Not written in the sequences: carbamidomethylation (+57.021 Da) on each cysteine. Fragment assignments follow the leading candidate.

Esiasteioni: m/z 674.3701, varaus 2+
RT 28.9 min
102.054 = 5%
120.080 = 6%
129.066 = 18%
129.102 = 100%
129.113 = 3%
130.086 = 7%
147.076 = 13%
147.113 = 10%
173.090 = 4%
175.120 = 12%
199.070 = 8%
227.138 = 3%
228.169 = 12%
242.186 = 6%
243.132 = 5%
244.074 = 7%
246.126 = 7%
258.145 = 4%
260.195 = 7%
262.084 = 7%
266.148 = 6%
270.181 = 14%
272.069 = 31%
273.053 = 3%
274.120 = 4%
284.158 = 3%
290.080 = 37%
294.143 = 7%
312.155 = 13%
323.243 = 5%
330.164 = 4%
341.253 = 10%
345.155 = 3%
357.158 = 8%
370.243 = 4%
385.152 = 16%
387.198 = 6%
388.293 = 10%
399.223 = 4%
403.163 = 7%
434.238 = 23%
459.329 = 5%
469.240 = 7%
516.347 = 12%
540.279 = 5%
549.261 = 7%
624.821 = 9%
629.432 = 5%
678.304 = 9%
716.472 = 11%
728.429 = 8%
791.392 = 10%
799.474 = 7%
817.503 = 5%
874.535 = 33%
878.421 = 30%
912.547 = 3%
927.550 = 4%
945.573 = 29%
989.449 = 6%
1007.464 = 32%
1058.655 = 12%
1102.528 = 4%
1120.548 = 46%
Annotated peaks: y1 +K at 147.113, y2 +L at 260.195, y3 +K at 388.293, y4 +A at 459.329, y5 +G at 516.347, y6 +L at 629.432, y7 +S at 716.472, y8 +T at 817.503, y9 +G at 874.535, y10 +A at 945.573, y11 +L at 1058.655, b2 +EC at 290.080, b3 +L at 403.163, y1-H2O at 129.102, y1-NH3 at 130.086, y2-H2O at 242.186, y10-H2O at 927.550, b2-H2O at 272.069, b3-H2O at 385.152, a1 at 102.054, a2 at 262.084, internal SLG at 258.145, internal LGAK at 370.243
Sequences that fit:
1. ECLAGTSLGAKLK, 99%
Molecular formula: C57H102N16O19S; Order taken from the database: E1-C2

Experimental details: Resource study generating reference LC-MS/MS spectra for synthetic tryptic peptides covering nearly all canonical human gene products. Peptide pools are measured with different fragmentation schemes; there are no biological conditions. Precursors were fragmented using HCD. These are synthetic peptides, not a digest.